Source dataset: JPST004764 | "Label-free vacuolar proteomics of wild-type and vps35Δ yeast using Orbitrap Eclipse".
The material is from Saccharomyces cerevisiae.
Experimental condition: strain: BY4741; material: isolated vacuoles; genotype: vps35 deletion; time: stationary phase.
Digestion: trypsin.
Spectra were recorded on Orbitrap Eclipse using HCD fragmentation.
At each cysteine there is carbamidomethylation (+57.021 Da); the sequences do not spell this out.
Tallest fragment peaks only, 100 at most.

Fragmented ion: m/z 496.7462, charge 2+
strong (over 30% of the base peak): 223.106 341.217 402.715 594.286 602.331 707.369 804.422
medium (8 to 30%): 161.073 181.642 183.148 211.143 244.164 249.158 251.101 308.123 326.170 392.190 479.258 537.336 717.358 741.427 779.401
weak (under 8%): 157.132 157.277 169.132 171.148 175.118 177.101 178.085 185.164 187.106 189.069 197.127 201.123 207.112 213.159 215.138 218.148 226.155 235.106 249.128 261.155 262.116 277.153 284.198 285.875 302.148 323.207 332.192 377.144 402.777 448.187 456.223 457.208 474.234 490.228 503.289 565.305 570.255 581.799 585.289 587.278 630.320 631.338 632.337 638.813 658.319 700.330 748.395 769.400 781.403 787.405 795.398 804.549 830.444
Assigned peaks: 218.15 [y2], 332.19 [y3], 479.26 [y4], 594.29 [y5], 707.37 [y6], 804.42 [y7], 402.72 [y7++], 189.07 [b2], 201.12 [y2-NH3], 161.07 [a2], 183.15 [int. PL-CO], 211.14 [int. PL], 262.12 [int. FN], 326.17 [int. PLD], 377.14 [int. DFN], 457.21 [int. MPLD], 490.23 [int. LDFN], 587.28 [int. PLDFN], 658.32 [int. PLDFNA]
Candidate: GMPLDFNAK 0.99
PTMs: none
Elemental formula: C44H69N11O13S
Precursor mass error: -1.9 ppm
Intensity explained: 51%
Backbone bonds with an ion: 6 of 8
From protein: Vacuolar protein sorting/targeting protein VPS10 (PEP1, P32319)
Position in protein: 827-835
Measured neutral mass: 991.478 Da